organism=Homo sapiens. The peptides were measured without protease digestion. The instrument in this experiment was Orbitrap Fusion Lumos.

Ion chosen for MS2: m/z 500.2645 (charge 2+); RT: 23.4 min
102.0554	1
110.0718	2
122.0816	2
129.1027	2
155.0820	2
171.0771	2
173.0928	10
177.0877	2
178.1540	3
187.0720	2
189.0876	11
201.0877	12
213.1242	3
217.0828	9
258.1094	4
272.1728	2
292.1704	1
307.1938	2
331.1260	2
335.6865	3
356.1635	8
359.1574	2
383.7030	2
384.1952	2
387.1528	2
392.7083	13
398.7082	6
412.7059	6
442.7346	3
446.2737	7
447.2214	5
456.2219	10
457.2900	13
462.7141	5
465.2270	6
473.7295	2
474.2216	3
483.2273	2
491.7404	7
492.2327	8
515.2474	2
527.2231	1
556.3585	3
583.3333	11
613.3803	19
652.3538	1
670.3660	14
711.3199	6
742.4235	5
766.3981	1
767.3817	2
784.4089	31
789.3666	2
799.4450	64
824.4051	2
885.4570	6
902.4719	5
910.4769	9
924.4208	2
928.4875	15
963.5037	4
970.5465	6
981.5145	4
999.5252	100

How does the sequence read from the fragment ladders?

The precursor at m/z 500.2645 with charge 2+ has a neutral mass of 998.514 Da.

y series, reading in from the C-terminus, initial value water plus a proton (19.018):
y2 272.1728: +253.1550 = tentatively P + R, order unknown
y4 457.2900: +185.1172 = tentatively G + K, order unknown
y5 556.3585: +99.0685 = V
y6 613.3803: +57.0218 = G
y7 742.4235: +129.0432 = E
y8 799.4450: +57.0215 = G
y9 928.4875: +129.0425 = E
Step from the final y ion to the whole peptide (MH+): 71.03 = A

b series from the N-terminal end, starting value H+ (1.007):
b2 201.0877: +200.0804 = tentatively A + E, or C + P, order unknown
b3 258.1094: +57.0217 = G
b4 387.1528: +129.0434 = E

That gives AEGEGV<185.1172><253.1550>; these steps do not settle the rest.

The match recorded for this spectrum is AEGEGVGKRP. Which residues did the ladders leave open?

GK accounts for the 185.1172 gap (calc. 185.116).
RP accounts for the 253.1550 gap (calc. 253.154).
Calculated mass 998.515 Da; observed 998.514 Da.

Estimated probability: 0.99
Fragment annotation: 999.5252 -> precursor, 799.4450 -> y8, 613.3803 -> y6, 928.4875 -> y9, 457.2900 -> y4, 201.0877 -> b2, 173.0928 -> a2, 910.4769 -> y9-H2O, 742.4235 -> y7, 258.1094 -> b3, 442.7346 -> b9++, 556.3585 -> y5, 307.1938 -> y6++, 272.1728 -> y2, 387.1528 -> b4, 359.1574 -> a4, 102.0554 -> immonium E